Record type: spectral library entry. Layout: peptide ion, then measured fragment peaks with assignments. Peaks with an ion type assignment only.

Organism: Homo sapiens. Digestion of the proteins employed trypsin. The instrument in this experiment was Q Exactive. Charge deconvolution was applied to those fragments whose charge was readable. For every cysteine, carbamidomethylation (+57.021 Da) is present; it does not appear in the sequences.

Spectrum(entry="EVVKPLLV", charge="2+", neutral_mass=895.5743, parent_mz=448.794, peak_list=[(102.05, 92, "a1"), (118.09, 999, "y1"), (183.15, 336, "internal-PL-CO"), (201.12, 774, "a2"), (211.11, 113, "b2-H2O"), (211.14, 580, "internal-PL"), (226.15, 52, "internal-KP"), (228.17, 222, "internal-VK"), (229.12, 155, "b2"), (231.17, 275, "y2"), (310.17, 63, "b3-H2O"), (324.23, 507, "internal-PLL"), (339.24, 425, "internal-KPL"), (438.31, 59, "internal-VKPL"), (441.31, 363, "y4"), (452.32, 370, "internal-KPLL"), (535.32, 165, "b5-H2O"), (553.33, 20, "b5"), (569.40, 189, "y5"), (648.40, 927, "b6-H2O"), (666.41, 78, "b6"), (668.47, 128, "y6"), (761.49, 137, "b7-H2O")])
Confidence in the match: 0.99

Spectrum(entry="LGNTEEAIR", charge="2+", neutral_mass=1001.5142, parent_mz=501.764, peak_list=[(102.05, 67, "Imm-E"), (143.12, 125, "a2"), (157.13, 27, "internal-AI-CO"), (158.09, 65, "y1-NH3"), (171.11, 191, "b2"), (175.12, 372, "y1"), (185.13, 46, "internal-AI"), (188.10, 41, "internal-NT-CO"), (216.10, 27, "internal-NT"), (257.16, 42, "a3"), (271.18, 41, "y2-NH3"), (285.16, 68, "b3"), (288.20, 91, "y2"), (350.68, 20, "y6-H2O++"), (359.24, 162, "y3"), (407.70, 24, "y7-H2O++"), (436.71, 26, "y8-NH3++"), (488.28, 390, "y4"), (599.31, 22, "y5-H2O"), (617.32, 346, "y5"), (718.37, 413, "y6"), (815.39, 209, "y7-NH3"), (832.41, 289, "y7"), (871.43, 84, "y8-H2O"), (872.41, 323, "y8-NH3"), (889.44, 999, "y8")])
Confidence in the match: 0.99